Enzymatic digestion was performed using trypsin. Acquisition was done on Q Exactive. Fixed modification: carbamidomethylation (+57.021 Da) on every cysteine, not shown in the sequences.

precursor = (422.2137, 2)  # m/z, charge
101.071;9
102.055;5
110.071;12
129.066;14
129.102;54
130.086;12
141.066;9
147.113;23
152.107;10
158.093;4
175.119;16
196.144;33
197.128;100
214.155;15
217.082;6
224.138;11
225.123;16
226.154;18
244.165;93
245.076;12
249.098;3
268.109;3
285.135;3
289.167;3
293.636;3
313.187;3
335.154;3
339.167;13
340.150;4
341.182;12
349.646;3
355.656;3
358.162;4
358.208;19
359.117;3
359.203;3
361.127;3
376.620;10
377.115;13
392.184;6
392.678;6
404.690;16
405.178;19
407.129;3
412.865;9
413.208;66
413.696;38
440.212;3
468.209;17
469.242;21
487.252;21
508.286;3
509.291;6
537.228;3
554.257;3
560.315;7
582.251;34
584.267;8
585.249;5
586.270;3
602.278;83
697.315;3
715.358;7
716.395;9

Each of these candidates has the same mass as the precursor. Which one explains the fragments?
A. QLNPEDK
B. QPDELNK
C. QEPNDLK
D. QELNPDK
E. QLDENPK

Choice E, QLDENPK. Per candidate, the matched b and y ions number 4 for A, 3 for B, 3 for C, 3 for D and 7 for E.

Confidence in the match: 99%
Peak annotations:
y1 147.113
y2 244.165
y3 358.208
y4 487.252
y5 602.278
y6 715.358
b6 697.315
y1-H2O 129.102
y1-NH3 130.086
y2-H2O 226.154
y3-NH3 341.182
y4-H2O 469.242
y5-H2O 584.267
y5-NH3 585.249
b2-H2O 224.138
b2-NH3 225.123
b3-H2O 339.167
b3-NH3 340.150
b4-H2O 468.209
b5-H2O 582.251
a1 101.071
a2 214.155
p-H2O(2+) 413.208
p-NH3(2+) 413.696
internal DE-CO 217.082
internal DE 245.076
internal LDE 358.162
internal DEN 359.117
imm. E 102.055